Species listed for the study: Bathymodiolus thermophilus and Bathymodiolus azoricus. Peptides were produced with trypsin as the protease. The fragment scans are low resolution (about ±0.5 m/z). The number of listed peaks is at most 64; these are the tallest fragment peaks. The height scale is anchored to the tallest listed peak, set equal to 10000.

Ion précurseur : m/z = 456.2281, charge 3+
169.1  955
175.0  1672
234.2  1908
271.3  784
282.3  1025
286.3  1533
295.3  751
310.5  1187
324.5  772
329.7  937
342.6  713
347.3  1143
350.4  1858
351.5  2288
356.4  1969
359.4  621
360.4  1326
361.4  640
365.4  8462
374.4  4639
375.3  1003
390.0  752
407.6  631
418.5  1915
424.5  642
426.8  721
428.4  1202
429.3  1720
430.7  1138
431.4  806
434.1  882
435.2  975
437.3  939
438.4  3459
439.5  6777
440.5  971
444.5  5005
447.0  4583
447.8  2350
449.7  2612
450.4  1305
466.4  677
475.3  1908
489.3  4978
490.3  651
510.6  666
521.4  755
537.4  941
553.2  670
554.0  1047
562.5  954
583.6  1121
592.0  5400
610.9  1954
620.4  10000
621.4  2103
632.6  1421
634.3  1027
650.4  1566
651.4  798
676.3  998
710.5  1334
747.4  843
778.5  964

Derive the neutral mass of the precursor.
Applying (m/z − 1.00728) × 3 yields 1365.662 Da.

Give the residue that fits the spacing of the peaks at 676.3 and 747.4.
The gap comes to 71.1. The residue that fits is alanine (A), residue mass 71.0.

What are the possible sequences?
KDPTM(+15.99)SAMAALSK
Match probability: 99%

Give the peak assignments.
234.2 y(2)+
295.3 b(5)++
347.3 y(3)+
365.4 b(7)-H2O++
374.4 b(7)++
390.0 y(8)++
439.5 b(8)++
450.4 precursor-H2O+++
466.4 b(9)-H2O++
475.3 b(9)++
489.3 y(5)+
490.3 y(5)+ iso1
562.5 y(11)++
610.9 b(12)++ or y(12)-H2O++
620.4 y(6)+
621.4 y(6)+ iso1
676.3 b(6)+
747.4 b(7)+
778.5 y(8)+

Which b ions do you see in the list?
b5, b6, b7, b8 and b9.

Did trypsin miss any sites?
The sequence shows 1: after K1.

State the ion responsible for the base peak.
The peak at m/z 620.4 is assigned to y(6)+, which represents the last 6 residues (MAALSK), charge 1+.

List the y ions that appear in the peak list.
y2, y3, y5, y6, y8 and y11.